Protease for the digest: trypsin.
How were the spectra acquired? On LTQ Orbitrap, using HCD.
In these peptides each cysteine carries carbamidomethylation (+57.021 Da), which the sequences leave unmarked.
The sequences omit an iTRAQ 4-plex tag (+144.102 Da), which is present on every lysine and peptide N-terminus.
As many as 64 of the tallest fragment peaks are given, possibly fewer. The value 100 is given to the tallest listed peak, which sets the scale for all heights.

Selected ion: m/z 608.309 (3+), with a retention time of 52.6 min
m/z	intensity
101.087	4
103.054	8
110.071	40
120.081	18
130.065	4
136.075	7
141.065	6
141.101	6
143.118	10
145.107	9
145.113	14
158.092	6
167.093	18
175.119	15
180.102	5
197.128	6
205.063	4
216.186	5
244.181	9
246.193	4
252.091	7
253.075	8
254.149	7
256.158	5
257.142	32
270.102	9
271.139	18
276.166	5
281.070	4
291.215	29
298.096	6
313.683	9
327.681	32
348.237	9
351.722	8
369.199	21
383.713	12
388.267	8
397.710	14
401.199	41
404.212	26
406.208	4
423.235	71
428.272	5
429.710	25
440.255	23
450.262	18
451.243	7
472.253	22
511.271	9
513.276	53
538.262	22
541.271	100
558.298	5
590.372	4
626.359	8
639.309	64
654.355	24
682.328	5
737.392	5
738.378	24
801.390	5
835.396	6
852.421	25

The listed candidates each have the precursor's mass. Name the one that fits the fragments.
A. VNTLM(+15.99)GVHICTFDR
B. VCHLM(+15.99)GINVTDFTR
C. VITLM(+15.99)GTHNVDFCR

Chosen: B (VCHLM(+15.99)GINVTDFTR).

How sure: high, 99%
Peak annotations: 175.12 y1, 276.17 y2, 423.24 y3, 538.26 y4, 639.31 y5, 738.38 y6, 852.42 y7, 244.18 b1, 404.21 b2, 541.27 b3, 271.14 b3^2, 654.36 b4, 327.68 b4^2, 801.39 b5, 401.20 b5^2, 429.71 b6^2, 158.09 y1-NH3, 406.21 y3-NH3, 835.40 y7-NH3, 737.39 b5-CH4SO, 216.19 a1, 513.28 a3, 626.36 a4, 205.06 M(+15.99)G internal, 270.10 CH-CO internal, 298.10 CH internal, 110.07 imm(H), 120.08 imm(F)